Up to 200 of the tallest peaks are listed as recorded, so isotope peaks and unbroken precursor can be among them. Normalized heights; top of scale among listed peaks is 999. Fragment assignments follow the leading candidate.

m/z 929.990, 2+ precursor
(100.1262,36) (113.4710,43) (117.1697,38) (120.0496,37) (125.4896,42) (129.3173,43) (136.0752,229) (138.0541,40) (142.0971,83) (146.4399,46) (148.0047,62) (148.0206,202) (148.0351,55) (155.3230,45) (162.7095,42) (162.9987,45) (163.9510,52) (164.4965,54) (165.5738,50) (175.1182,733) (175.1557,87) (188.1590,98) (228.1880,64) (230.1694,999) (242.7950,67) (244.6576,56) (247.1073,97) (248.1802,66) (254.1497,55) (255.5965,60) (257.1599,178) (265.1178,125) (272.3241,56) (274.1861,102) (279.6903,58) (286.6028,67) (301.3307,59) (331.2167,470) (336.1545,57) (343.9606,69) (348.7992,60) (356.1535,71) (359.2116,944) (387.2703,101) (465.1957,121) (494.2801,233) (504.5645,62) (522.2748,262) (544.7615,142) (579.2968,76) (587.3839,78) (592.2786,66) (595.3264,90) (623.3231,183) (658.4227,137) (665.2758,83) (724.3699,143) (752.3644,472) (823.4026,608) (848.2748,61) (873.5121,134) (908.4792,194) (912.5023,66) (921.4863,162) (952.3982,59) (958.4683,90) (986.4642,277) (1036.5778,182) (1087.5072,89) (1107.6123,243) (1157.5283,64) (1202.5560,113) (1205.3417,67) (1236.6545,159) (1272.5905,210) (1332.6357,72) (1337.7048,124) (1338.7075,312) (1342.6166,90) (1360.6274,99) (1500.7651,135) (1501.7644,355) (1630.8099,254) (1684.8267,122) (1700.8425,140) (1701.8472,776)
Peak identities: 175.12 [y1 +R] | 274.19 [y2 +V] | 387.27 [y3 +I] | 587.38 [y5 +SL] | 658.42 [y6 +A] | 873.51 [y8 +TN] | 1036.58 [y9 +Y] | 1107.61 [y10 +A] | 1236.65 [y11 +E] | 1337.70 [y12 +T] | 1500.77 [y13 +Y] | 359.21 [b1 +[+229.1629]-E] | 522.27 [b2 +Y] | 623.32 [b3 +T] | 752.36 [b4 +E] | 823.40 [b5 +A] | 986.46 [b6 +Y] | 1087.51 [b7 +T] | 1272.59 [b9 +NA] | 257.16 [y2-NH3] | 331.22 [a1] | 494.28 [a2] | 595.33 [a3] | 724.37 [a4] | 958.47 [a6] | 247.11 [internal YT-H2O] | 265.12 [internal YT] | 336.15 [internal AYT] | 465.20 [internal YTEA] | 136.08 [Imm-Y] | 230.17 [intact tag]
Likeliest peptide: [+229.1629]-EYTEAYTNASLIVR (confident, 99%)
Chemical formula: C80[13C]4H132N19[15N]O27 | Theoretical neutral mass: 1857.9675 Da | Share of listed intensity explained: 60% | Backbone bonds with an ion: 12 of 13 | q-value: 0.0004 | Order taken from the database: S10-L11

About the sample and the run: Protein digestion was performed with trypsin. The mass spectrometer used for acquisition was Orbitrap Fusion Lumos.